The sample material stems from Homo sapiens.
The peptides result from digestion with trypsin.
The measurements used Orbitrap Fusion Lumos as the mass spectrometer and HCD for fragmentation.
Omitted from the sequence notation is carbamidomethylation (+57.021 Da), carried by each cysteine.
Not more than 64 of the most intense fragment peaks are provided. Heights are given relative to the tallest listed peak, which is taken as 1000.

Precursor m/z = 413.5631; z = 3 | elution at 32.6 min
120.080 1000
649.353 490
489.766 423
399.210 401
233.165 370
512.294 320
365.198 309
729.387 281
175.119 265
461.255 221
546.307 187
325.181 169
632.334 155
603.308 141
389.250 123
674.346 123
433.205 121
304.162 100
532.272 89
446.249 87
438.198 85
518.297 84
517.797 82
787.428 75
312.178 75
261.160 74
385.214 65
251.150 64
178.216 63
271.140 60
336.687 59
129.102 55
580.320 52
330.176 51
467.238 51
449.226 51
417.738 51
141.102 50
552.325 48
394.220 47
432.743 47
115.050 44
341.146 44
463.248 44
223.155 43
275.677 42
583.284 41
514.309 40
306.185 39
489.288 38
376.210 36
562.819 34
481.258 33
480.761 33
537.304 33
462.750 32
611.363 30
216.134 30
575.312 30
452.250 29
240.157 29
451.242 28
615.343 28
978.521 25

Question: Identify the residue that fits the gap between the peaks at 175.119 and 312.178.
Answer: The gap is 137.059, which matches histidine (H), residue mass 137.059.

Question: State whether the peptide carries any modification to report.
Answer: Yes. What should be reported: a diglycine remnant of ubiquitin on K4.

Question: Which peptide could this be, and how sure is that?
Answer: FLSK(+114.04)HISHR
Estimated probability: 99%

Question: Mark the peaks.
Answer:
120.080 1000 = imm(F)
649.353 490 = y5
489.766 423 = y7^2+
399.210 401 = y3
233.165 370 = a2
512.294 320 = y4
365.198 309 = ?
729.387 281 = ?
175.119 265 = y1
461.255 221 = ?
546.307 187 = y8^2+
325.181 169 = y5^2+
632.334 155 = ?
603.308 141 = ?
389.250 123 = ?
674.346 123 = ?
433.205 121 = ?
304.162 100 = ?
532.272 89 = ?
446.249 87 = y6^2+
438.198 85 = ?
518.297 84 = ?
517.797 82 = ?
787.428 75 = ?
312.178 75 = y2
261.160 74 = b2
385.214 65 = ?
251.150 64 = internal HI
178.216 63 = ?
271.140 60 = ?
336.687 59 = ?
129.102 55 = ?
580.320 52 = internal LSK(+114.04)H
330.176 51 = internal SK(+114.04)
467.238 51 = internal SK(+114.04)H
449.226 51 = internal SK(+114.04)H-H2O
417.738 51 = ?
141.102 50 = ?
552.325 48 = ?
394.220 47 = ?
432.743 47 = ?
115.050 44 = ?
341.146 44 = ?
463.248 44 = ?
223.155 43 = internal HI-CO
275.677 42 = ?
583.284 41 = ?
514.309 40 = ?
306.185 39 = ?
489.288 38 = ?
376.210 36 = ?
562.819 34 = ?
481.258 33 = y7-H2O^2+ isotope
480.761 33 = y7-H2O^2+
537.304 33 = y8-H2O^2+
462.750 32 = ?
611.363 30 = ?
216.134 30 = ?
575.312 30 = ?
452.250 29 = ?
240.157 29 = ?
451.242 28 = ?
615.343 28 = ?
978.521 25 = y7

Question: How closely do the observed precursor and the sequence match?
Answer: Using the theoretical m/z of 413.5633, one obtains an error of -0.4 ppm.